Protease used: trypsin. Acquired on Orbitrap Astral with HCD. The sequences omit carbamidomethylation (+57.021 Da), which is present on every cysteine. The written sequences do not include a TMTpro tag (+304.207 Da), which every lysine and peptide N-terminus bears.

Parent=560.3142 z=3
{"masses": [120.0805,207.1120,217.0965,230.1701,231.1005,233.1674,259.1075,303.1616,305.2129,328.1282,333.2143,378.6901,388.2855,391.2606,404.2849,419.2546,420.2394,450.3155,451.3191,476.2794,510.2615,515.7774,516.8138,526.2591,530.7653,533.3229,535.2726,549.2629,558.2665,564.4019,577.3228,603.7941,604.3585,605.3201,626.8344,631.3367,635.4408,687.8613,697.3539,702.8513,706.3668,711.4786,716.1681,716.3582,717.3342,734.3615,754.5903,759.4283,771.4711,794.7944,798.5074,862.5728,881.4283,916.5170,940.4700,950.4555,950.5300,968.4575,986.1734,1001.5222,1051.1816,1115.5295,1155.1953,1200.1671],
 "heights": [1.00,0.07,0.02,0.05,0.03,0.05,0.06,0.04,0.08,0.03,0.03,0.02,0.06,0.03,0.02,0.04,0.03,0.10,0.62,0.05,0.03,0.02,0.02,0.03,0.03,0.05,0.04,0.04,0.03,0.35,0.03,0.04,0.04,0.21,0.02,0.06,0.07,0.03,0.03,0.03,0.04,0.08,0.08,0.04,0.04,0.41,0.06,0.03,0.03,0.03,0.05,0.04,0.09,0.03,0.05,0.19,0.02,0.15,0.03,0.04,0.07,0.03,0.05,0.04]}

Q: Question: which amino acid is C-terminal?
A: Lysine (K)

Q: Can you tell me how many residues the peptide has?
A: Its length is 9 residues.

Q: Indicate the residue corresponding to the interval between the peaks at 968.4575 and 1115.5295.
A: Delta = 147.0720; match: phenylalanine (F) (residue mass 147.0684).

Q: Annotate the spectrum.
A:
y1+ +K: 451.3191
y2+ +L: 564.4019
y3+ +F: 711.4786
y4+ +S: 798.5074
b1+ +N: 419.2546
b2+ +G: 476.2794
b3+ +E: 605.3201
b4+ +E: 734.3615
b5+ +F: 881.4283
b6+ +S: 968.4575
b7+ +F: 1115.5295
b4-H2O+: 716.3582
b4-NH3+: 717.3342
b6-H2O+: 950.4555
a1+: 391.2606
a3+: 577.3228
a4+: 706.3668
a6+: 940.4700
Imm-F: 120.0805
tag ion: 305.2129

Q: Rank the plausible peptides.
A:
1. NGEEFSFLK (0.99)

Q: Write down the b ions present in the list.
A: b1, b2, b3, b4, b5, b6 and b7.